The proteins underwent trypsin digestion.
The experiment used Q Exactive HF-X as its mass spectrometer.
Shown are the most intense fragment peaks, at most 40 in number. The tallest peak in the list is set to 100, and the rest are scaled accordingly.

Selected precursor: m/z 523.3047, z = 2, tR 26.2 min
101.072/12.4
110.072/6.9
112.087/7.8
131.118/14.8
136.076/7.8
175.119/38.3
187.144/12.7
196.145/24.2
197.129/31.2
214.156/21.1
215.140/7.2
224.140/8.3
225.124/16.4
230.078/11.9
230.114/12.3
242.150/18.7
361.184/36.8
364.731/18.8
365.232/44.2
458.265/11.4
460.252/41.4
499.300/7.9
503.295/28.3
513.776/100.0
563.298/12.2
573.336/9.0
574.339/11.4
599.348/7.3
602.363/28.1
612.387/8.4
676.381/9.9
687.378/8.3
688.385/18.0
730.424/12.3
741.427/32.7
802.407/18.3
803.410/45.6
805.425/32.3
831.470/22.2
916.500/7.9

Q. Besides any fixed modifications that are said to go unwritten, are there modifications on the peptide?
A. No reportable modification.

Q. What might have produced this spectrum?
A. LTTQVSLAGR
Posterior probability: 99%
Alternative assignments: n/a

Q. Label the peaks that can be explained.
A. {"175.119": "y1", "503.295": "y5", "602.363": "y6", "730.424": "y7", "831.470": "y8", "215.140": "b2", "197.129": "b2-18", "187.144": "a2", "101.072": "imm Q", "112.087": "imm R-17"}
Probably mixed in: QLDNIVGER (2+, m/z 522.28): b2 242.150, y3 361.184, y4 460.252, y5 573.336, y6 687.378, y7 802.407